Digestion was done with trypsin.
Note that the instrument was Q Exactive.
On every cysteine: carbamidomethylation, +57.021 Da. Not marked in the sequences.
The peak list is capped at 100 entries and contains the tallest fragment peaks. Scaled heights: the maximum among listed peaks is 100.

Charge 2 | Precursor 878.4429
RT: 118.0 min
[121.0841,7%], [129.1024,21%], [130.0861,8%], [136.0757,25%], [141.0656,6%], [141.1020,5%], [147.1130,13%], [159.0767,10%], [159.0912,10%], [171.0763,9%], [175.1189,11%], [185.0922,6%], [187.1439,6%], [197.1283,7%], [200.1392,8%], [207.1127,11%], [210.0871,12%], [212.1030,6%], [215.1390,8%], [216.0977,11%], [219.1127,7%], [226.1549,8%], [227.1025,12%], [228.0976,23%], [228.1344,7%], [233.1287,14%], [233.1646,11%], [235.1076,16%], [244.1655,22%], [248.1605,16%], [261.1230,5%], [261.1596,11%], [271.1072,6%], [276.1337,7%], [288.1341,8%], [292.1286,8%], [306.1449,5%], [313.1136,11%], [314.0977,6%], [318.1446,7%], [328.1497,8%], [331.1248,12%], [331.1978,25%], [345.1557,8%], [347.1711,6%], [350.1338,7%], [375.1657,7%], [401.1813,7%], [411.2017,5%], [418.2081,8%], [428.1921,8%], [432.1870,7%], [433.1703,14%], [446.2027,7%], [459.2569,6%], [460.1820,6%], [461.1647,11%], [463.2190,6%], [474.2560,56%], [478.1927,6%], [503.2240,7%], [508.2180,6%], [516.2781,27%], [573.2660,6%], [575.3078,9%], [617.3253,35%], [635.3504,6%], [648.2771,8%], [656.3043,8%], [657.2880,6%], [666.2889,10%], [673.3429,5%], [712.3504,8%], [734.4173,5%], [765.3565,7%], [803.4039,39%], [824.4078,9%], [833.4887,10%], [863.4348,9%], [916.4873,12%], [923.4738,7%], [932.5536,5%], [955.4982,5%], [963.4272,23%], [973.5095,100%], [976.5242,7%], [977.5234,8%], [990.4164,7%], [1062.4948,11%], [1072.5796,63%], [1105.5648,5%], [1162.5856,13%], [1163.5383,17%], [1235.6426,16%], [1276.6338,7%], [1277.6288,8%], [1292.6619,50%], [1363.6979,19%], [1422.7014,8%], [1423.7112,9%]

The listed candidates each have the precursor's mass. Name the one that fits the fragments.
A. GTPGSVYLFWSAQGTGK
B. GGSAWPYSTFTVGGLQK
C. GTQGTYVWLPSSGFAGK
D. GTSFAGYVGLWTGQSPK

Candidate D, GTSFAGYVGLWTGQSPK. Matched b and y ions by option: 2 for A, 1 for B, 3 for C and 14 for D.

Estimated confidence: high, 99%
Annotation:
- 973.5095: y9
- 1072.5796: y10
- 1292.6619: y12
- 803.4039: y7
- 617.3253: y6
- 516.2781: y5
- 136.0757: Imm-Y
- 331.1978: y3
- 228.0976: b3-H2O
- 244.1655: y2
- 129.1024: y1-H2O
- 1363.6979: y13
- 235.1076: int SF
- 1235.6426: y11
- 147.1130: y1
- 916.4873: y8
- 207.1127: int SF-CO
- 216.0977: int QS
- 159.0912: Imm-W
- 159.0767: b2
- 666.2889: b7-H2O
- 345.1557: int WTG
- 288.1341: int WT
- 130.0861: y1-NH3
- 226.1549: y2-H2O
- 292.1286: int AGY
- 446.2027: b5-H2O
- 219.1127: int FA
- 375.1657: b4-H2O
- 503.2240: b6-H2O
- 765.3565: b8-H2O
- 276.1337: int FAG
- 459.2569: y4
- 185.0922: int SP
- 141.0656: b2-H2O
- 955.4982: y9-H2O
- 306.1449: int SFA
- 673.3429: y13-H2O^2+
Probably co-isolated: IYSHEGTDSPADSDDIVVVLNNFK [z=3] - y5 635.3504, y6 734.4173, y7 833.4887, y8 932.5536, b9 990.4164